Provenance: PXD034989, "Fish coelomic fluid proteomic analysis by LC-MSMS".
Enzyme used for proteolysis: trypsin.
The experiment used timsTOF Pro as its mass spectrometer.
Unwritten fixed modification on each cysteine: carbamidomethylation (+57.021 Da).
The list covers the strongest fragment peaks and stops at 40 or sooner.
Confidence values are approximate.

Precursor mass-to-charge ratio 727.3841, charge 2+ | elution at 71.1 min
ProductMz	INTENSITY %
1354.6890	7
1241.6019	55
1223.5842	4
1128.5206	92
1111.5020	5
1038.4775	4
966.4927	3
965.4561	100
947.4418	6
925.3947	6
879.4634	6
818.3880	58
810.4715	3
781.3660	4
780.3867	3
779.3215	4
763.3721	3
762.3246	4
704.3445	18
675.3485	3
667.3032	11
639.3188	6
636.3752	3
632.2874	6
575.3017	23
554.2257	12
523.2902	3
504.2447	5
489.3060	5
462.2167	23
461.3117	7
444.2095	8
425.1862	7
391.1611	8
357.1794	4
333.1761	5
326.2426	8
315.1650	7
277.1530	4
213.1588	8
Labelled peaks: y8+ 965.4561, y9+ 1128.5206, y7+ 818.3880, y10+ 1241.6019, y5+ 575.3017, y4+ 462.2167, y6+ 704.3445, int(YFNE) 554.2257, y4-H2O+ 444.2095, int(FNE) 391.1611, b2+ 213.1588, b3+ 326.2426, a4+ 461.3117, y11+ 1354.6890, y3-H2O+ 315.1650, y8-H2O+ 947.4418, b7+ 879.4634, y9-NH3+ 1111.5020, y3+ 333.1761, int(FNEI) 504.2447, b4+ 489.3060, y10-H2O+ 1223.5842, int(LY) 277.1530, b5+ 636.3752
Sequence: VLLYFNEIEEGK
P(correct): 0.99
Mods: none
Formula: C68H104N14O21
Precursor error: +2.5 ppm
Order taken from the database: E10-K12